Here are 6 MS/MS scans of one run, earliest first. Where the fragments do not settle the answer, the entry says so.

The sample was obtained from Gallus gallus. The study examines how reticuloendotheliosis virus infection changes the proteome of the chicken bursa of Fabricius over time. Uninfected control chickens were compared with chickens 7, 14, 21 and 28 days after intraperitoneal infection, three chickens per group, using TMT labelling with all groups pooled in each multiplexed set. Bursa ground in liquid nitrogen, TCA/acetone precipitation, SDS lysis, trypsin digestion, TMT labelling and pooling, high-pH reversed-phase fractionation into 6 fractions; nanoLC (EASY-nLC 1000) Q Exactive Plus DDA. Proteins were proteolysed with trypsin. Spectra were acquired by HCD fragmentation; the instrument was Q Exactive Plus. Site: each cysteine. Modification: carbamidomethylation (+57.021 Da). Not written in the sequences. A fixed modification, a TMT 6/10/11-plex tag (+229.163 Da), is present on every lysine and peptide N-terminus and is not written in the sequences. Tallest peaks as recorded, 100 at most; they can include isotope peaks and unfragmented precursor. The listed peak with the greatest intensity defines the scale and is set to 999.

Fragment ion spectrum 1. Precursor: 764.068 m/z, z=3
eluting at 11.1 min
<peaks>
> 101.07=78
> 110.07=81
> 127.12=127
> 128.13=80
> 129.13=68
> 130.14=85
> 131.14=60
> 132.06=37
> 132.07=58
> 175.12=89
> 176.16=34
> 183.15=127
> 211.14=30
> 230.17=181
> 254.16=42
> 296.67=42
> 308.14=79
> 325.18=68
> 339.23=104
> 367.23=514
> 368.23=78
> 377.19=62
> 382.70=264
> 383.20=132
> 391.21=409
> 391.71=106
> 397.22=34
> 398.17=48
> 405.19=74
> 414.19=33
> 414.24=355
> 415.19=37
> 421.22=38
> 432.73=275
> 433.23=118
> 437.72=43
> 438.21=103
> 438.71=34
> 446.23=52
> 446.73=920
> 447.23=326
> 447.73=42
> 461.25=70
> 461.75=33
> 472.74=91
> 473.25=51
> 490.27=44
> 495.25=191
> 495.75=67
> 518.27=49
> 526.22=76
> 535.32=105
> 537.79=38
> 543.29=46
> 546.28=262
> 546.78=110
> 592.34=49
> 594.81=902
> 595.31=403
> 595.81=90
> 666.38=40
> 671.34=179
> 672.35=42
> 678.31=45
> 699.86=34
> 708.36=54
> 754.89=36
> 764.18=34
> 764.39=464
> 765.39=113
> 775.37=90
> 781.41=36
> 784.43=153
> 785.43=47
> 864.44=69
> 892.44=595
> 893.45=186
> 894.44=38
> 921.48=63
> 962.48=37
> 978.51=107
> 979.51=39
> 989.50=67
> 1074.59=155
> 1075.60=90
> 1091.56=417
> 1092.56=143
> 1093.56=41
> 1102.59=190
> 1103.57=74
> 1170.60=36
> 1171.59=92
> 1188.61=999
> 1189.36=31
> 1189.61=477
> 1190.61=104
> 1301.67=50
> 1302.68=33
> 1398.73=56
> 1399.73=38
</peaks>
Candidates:
1. HPAGGDQPLPP(+15.99)GHIQEPAAR	strong
Calculated mass: 2289.1817 Da | Share of listed intensity explained: 80% | Backbone bonds with an ion: 16 of 19
Fragment matches: 101.07 -> immonium Q, 110.07 -> immonium H, 127.12 -> reporter, 128.13 -> reporter, 129.13 -> reporter, 130.14 -> reporter, 131.14 -> reporter, 175.12 -> y1, 183.15 -> int(PL-CO), 211.14 -> int(PL), 230.17 -> whole tag, 296.67 -> b4²⁺, 308.14 -> int(P(+15.99)GH), 325.18 -> b5²⁺, 339.23 -> a1, 367.23 -> b1, 368.23 -> b1 13C, 382.70 -> b6²⁺, 383.20 -> b6²⁺ 13C, 397.22 -> y4-NH3, 398.17 -> int(GDQP), 405.19 -> int(PP(+15.99)GH), 414.24 -> y4, 421.22 -> int(P(+15.99)GHI), 437.72 -> b7-H2O²⁺, 438.21 -> b7-NH3²⁺, 438.71 -> b7-NH3²⁺ 13C, 446.73 -> b7²⁺, 447.23 -> b7²⁺ 13C, 447.73 -> b7²⁺ 13C2, 461.25 -> y8²⁺, 461.75 -> y8²⁺ 13C, 495.25 -> b8²⁺, 495.75 -> b8²⁺ 13C, 518.27 -> int(PP(+15.99)GHI), 526.22 -> int(PAGGDQ), 535.32 -> b3, 543.29 -> y5, 546.28 -> y10²⁺, 546.78 -> y10²⁺ 13C, 592.34 -> b4, 594.81 -> y11²⁺, 595.31 -> y11²⁺ 13C, 595.81 -> y11²⁺ 13C2, 671.34 -> y6, 672.35 -> y6 13C, 678.31 -> int(P(+15.99)GHIQE), 754.89 -> y14-H2O²⁺, 784.43 -> y7, 785.43 -> y7 13C, 892.44 -> b7, 893.45 -> b7 13C, 921.48 -> y8, 962.48 -> y19²⁺, 978.51 -> y9, 979.51 -> y9 13C, 989.50 -> b8, 1074.59 -> a9, 1091.56 -> y10, 1092.56 -> y10 13C, 1093.56 -> y10 13C2, 1102.59 -> b9, 1170.60 -> y11-H2O, 1171.59 -> y11-NH3, 1188.61 -> y11, 1189.61 -> y11 13C, 1190.61 -> y11 13C2, 1398.73 -> y13, 1399.73 -> y13 13C

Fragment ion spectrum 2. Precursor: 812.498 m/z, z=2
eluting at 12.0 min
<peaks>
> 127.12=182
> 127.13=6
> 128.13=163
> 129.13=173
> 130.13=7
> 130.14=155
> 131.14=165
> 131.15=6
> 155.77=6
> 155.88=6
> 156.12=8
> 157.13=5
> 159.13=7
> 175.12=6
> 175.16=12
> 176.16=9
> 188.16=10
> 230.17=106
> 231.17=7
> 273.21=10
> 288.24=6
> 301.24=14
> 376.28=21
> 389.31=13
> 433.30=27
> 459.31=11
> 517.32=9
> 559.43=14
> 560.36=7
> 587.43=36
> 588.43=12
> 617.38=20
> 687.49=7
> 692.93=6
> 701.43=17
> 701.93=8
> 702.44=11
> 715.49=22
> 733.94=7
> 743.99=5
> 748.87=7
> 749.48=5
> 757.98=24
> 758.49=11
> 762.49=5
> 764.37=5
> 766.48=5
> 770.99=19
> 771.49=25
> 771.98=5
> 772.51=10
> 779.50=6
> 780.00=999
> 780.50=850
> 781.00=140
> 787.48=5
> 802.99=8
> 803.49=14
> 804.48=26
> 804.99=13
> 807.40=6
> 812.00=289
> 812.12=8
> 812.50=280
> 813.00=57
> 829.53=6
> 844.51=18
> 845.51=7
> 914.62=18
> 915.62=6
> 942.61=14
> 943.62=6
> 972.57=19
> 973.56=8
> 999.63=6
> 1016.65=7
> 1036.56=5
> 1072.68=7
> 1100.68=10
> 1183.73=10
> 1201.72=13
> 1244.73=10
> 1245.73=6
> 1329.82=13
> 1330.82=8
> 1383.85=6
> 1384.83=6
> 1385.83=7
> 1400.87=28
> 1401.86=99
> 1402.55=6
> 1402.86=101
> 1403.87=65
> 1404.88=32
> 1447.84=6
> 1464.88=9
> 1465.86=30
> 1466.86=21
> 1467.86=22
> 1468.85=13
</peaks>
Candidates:
1. KQGGLGTM(+15.99)K selected as M+1	moderate
Fragment matches: 127.12 -> reporter, 127.13 -> reporter, 128.13 -> reporter, 129.13 -> reporter, 130.13 -> reporter, 130.14 -> reporter, 131.14 -> reporter, 131.15 -> reporter, 230.17 -> whole tag, 231.17 -> whole tag 13C, 376.28 -> y1, 459.31 -> y2-CH4SO, 559.43 -> a1, 560.36 -> y3-CH4SO, 587.43 -> b1, 588.43 -> b1 13C, 617.38 -> y4-CH4SO, 687.49 -> a2, 715.49 -> b2, 772.51 -> b3, 780.00 -> p-CH4SO²⁺, 780.50 -> p-CH4SO²⁺ 13C, 781.00 -> p-CH4SO²⁺ 13C2, 787.48 -> y6-CH4SO, 802.99 -> p-H2O²⁺, 803.49 -> p-NH3²⁺, 812.00 -> p²⁺, 812.50 -> p²⁺ 13C, 813.00 -> p²⁺ 13C2, 829.53 -> b4, 844.51 -> y7-CH4SO, 845.51 -> y7-CH4SO 13C, 914.62 -> a5, 915.62 -> a5 13C, 942.61 -> b5, 943.62 -> b5 13C, 972.57 -> y8-CH4SO, 999.63 -> b6, 1036.56 -> y8, 1072.68 -> a7, 1100.68 -> b7, 1183.73 -> b8-CH4SO

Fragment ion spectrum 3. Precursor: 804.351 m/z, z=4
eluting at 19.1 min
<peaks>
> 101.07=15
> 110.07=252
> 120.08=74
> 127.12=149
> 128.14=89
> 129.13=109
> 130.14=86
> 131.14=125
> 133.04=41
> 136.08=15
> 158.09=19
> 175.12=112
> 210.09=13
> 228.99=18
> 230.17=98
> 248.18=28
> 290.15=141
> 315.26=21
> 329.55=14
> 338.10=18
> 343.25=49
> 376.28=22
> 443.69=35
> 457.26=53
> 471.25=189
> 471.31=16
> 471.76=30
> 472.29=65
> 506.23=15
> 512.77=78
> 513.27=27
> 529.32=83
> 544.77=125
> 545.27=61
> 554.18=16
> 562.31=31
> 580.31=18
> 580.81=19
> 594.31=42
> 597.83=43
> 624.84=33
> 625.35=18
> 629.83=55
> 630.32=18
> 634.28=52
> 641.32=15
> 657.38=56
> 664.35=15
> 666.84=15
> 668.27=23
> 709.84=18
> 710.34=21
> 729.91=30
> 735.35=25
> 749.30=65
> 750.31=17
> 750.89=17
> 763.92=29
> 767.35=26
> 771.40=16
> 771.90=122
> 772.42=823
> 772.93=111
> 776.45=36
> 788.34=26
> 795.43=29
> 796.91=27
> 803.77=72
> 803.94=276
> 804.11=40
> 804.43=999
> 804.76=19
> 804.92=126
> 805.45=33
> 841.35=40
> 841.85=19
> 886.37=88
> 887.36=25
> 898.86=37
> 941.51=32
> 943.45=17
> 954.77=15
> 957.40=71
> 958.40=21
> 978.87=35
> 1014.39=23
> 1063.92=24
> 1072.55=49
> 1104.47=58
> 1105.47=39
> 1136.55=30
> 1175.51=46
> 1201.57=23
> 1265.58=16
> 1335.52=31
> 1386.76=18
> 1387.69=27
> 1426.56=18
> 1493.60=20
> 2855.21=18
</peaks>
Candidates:
1. LADAGFHM(+15.99)VACN(+0.98)STGTCAFAHDQTDDR	very strong
Calculated mass: 3213.3753 Da | Share of listed intensity explained: 44% | Backbone bonds with an ion: 20 of 26
Fragment matches: 101.07 -> immonium Q, 110.07 -> immonium H, 120.08 -> immonium F, 127.12 -> reporter, 128.14 -> reporter, 129.13 -> reporter, 130.14 -> reporter, 131.14 -> reporter, 133.04 -> immonium C(cam), 158.09 -> y1-NH3, 175.12 -> y1, 230.17 -> whole tag, 290.15 -> y2, 315.26 -> a1, 343.25 -> b1, 443.69 -> y7²⁺, 471.25 -> b7²⁺, 471.76 -> b7²⁺ 13C, 506.23 -> y4, 529.32 -> b3, 544.77 -> b8²⁺, 545.27 -> b8²⁺ 13C, 594.31 -> b9²⁺, 629.83 -> b10²⁺, 634.28 -> y5, 657.38 -> b5, 668.27 -> y11²⁺, 709.84 -> b11²⁺, 710.34 -> b11²⁺ 13C, 749.30 -> y6, 750.31 -> y6 13C, 767.35 -> b12²⁺, 841.35 -> y15²⁺, 841.85 -> y15²⁺ 13C, 886.37 -> y7, 898.86 -> y16²⁺, 941.51 -> b7, 957.40 -> y8, 958.40 -> y8 13C, 978.87 -> y17²⁺, 1014.39 -> y18²⁺, 1063.92 -> y19²⁺, 1104.47 -> y9, 1105.47 -> y9 13C, 1175.51 -> y10, 1335.52 -> y11, 1493.60 -> y13

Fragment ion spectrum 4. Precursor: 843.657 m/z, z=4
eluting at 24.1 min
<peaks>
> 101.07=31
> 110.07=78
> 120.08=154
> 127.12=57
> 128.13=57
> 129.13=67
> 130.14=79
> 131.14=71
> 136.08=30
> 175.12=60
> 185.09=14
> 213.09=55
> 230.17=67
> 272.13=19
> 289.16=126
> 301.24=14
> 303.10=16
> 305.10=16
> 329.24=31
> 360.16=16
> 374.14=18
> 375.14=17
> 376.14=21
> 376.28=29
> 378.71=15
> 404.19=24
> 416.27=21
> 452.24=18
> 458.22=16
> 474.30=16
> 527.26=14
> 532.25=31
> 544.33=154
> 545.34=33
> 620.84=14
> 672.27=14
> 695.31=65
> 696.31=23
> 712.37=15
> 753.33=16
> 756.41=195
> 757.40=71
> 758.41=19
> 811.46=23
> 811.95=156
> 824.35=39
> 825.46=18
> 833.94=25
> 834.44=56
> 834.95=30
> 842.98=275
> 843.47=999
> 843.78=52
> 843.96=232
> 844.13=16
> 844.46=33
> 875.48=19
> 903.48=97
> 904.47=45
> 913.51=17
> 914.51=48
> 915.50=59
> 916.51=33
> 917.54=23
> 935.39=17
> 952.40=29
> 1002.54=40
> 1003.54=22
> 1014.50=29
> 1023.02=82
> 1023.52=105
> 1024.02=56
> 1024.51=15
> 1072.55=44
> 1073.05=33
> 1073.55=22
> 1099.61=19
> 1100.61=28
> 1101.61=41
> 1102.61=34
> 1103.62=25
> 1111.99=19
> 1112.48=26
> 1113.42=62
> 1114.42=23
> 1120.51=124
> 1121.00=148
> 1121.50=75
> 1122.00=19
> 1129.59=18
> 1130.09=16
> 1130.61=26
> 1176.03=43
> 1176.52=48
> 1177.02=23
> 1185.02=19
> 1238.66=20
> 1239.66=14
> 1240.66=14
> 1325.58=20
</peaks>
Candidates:
1. VSQPDFVQPYQRPASDVICQ(+0.98)EYQDNR selected as M+2	strong
Calculated mass: 3368.5935 Da | Share of listed intensity explained: 51% | Backbone bonds with an ion: 16 of 25
Fragment matches: 101.07 -> immonium Q, 120.08 -> immonium F, 127.12 -> reporter, 128.13 -> reporter, 129.13 -> reporter, 130.14 -> reporter, 131.14 -> reporter, 136.08 -> immonium Y, 175.12 -> y1, 185.09 -> int(PD-CO), 213.09 -> int(PD), 230.17 -> whole tag, 272.13 -> y2-NH3, 289.16 -> y2, 301.24 -> a1, 329.24 -> b1, 360.16 -> int(PDF), 404.19 -> y3, 416.27 -> b2, 532.25 -> y4, 544.33 -> b3, 545.34 -> b3 13C, 695.31 -> y5, 756.41 -> b5, 757.40 -> b5 13C, 758.41 -> b5 13C2, 824.35 -> y6, 875.48 -> a6, 903.48 -> b6, 935.39 -> y7-H2O, 1002.54 -> b7, 1003.54 -> b7 13C, 1014.50 -> b16-NH3²⁺, 1023.02 -> b16²⁺, 1023.52 -> b16²⁺ 13C, 1024.02 -> b16²⁺ 13C2, 1024.51 -> b16²⁺ 13C3, 1072.55 -> b17²⁺, 1073.05 -> b17²⁺ 13C, 1073.55 -> b17²⁺ 13C2, 1102.61 -> a8, 1103.62 -> a8 13C, 1113.42 -> y8, 1114.42 -> y8 13C, 1120.51 -> y18²⁺, 1121.00 -> y18²⁺ 13C, 1121.50 -> y18²⁺ 13C2, 1122.00 -> y18²⁺ 13C3, 1130.61 -> b8, 1176.03 -> y19-NH3²⁺, 1176.52 -> y19-NH3²⁺ 13C, 1177.02 -> y19-NH3²⁺ 13C2, 1325.58 -> y10

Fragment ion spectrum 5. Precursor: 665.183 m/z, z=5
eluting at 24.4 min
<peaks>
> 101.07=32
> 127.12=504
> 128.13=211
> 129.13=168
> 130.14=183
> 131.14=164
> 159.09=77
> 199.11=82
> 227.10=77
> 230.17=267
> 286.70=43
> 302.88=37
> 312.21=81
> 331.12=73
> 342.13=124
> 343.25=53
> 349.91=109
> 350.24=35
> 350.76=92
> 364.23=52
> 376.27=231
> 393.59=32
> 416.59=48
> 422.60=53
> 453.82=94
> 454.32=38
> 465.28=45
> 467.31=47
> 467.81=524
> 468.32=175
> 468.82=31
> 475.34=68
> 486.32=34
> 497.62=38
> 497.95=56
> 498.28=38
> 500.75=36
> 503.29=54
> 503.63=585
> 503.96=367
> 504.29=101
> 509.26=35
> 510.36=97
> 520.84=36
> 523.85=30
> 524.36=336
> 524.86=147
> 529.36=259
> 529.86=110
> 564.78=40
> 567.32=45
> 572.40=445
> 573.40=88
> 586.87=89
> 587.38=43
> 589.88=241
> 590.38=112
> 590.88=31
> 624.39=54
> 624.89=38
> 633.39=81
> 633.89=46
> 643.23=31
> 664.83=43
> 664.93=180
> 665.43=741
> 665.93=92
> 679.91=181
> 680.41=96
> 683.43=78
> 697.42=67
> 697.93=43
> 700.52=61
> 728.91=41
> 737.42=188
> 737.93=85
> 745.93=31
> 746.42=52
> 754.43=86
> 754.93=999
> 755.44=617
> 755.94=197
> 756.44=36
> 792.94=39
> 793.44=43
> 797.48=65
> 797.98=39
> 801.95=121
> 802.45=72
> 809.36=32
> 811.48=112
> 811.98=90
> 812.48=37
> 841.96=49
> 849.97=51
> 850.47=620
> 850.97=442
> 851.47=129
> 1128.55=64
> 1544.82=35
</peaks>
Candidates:
1. IKPHLMSQDLPEDWDKQPVK selected as M+1	very strong
Calculated mass: 3319.8774 Da | Share of listed intensity explained: 84% | Backbone bonds with an ion: 17 of 19
Fragment matches: 101.07 -> immonium Q, 127.12 -> reporter, 128.13 -> reporter, 129.13 -> reporter, 130.14 -> reporter, 131.14 -> reporter, 159.09 -> immonium W, 199.11 -> int(PE-CO), 227.10 -> int(PE), 230.17 -> whole tag, 286.70 -> y3²⁺, 312.21 -> b4³⁺, 331.12 -> int(SQD), 342.13 -> int(PED), 343.25 -> b1, 349.91 -> b5³⁺, 350.24 -> b5³⁺ 13C, 350.76 -> b2²⁺, 376.27 -> y1, 393.59 -> b6³⁺, 422.60 -> b7³⁺, 465.28 -> b8³⁺, 467.81 -> b4²⁺, 468.32 -> b4²⁺ 13C, 468.82 -> b4²⁺ 13C2, 475.34 -> y2, 486.32 -> int(KQ), 503.63 -> b9³⁺, 503.96 -> b9³⁺ 13C, 504.29 -> b9³⁺ 13C2, 520.84 -> y5-NH3²⁺, 524.36 -> b5²⁺, 524.86 -> b5²⁺ 13C, 529.36 -> y5²⁺, 529.86 -> y5²⁺ 13C, 567.32 -> y10³⁺, 572.40 -> y3, 573.40 -> y3 13C, 586.87 -> y6²⁺, 587.38 -> y6²⁺ 13C, 589.88 -> b6²⁺, 590.38 -> b6²⁺ 13C, 590.88 -> b6²⁺ 13C2, 624.39 -> b7-H2O²⁺, 624.89 -> b7-H2O²⁺ 13C, 633.39 -> b7²⁺, 633.89 -> b7²⁺ 13C, 643.23 -> int(PEDWD), 679.91 -> y7²⁺, 680.41 -> y7²⁺ 13C, 683.43 -> y4-NH3, 697.42 -> b8²⁺, 697.93 -> b8²⁺ 13C, 728.91 -> y8-NH3²⁺, 737.42 -> y8²⁺, 737.93 -> y8²⁺ 13C, 745.93 -> b9-H2O²⁺, 746.42 -> b9-NH3²⁺, 754.93 -> b9²⁺, 755.44 -> b9²⁺ 13C, 755.94 -> b9²⁺ 13C2, 756.44 -> b9²⁺ 13C3, 792.94 -> y9-H2O²⁺, 793.44 -> y9-NH3²⁺, 801.95 -> y9²⁺, 802.45 -> y9²⁺ 13C, 811.48 -> b10²⁺, 811.98 -> b10²⁺ 13C, 812.48 -> b10²⁺ 13C2, 841.96 -> y10-NH3²⁺, 850.47 -> y10²⁺, 850.97 -> y10²⁺ 13C, 851.47 -> y10²⁺ 13C2

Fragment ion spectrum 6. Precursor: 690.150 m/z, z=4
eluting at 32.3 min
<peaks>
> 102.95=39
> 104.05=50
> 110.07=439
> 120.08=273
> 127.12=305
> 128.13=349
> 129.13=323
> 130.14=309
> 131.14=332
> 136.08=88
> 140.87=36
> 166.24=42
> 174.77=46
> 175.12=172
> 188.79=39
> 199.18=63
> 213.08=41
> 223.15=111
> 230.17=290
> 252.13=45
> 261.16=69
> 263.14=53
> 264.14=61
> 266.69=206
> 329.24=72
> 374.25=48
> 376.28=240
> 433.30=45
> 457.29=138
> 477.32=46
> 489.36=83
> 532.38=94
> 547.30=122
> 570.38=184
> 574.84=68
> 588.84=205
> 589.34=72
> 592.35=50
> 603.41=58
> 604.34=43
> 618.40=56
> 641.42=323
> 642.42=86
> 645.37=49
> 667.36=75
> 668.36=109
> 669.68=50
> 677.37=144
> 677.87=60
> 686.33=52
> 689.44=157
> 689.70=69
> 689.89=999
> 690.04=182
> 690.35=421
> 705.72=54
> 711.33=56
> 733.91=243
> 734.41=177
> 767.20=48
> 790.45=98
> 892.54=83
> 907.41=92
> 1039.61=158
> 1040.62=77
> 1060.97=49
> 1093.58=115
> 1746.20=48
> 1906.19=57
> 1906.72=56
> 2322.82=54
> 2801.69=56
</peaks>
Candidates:
1. VQIAPPGFHIIFLPYADDKR selected as M+2	very strong
Calculated mass: 2754.5627 Da | Share of listed intensity explained: 60% | Backbone bonds with an ion: 12 of 19
Fragment matches: 110.07 -> immonium H, 120.08 -> immonium F, 127.12 -> reporter, 128.13 -> reporter, 129.13 -> reporter, 130.14 -> reporter, 131.14 -> reporter, 136.08 -> immonium Y, 175.12 -> y1, 230.17 -> whole tag, 252.13 -> int(PPG), 261.16 -> int(IF), 266.69 -> y2²⁺, 329.24 -> b1, 457.29 -> b2, 532.38 -> y2, 547.30 -> y7²⁺, 570.38 -> b3, 588.84 -> b9²⁺, 589.34 -> b9²⁺ 13C, 641.42 -> b4, 642.42 -> b4 13C, 645.37 -> b10²⁺, 668.36 -> y9-H2O²⁺, 677.37 -> y9²⁺, 677.87 -> y9²⁺ 13C, 705.72 -> y16³⁺, 733.91 -> y10²⁺, 734.41 -> y10²⁺ 13C, 790.45 -> y11²⁺, 892.54 -> b7, 1039.61 -> b8, 1040.62 -> b8 13C, 1093.58 -> y7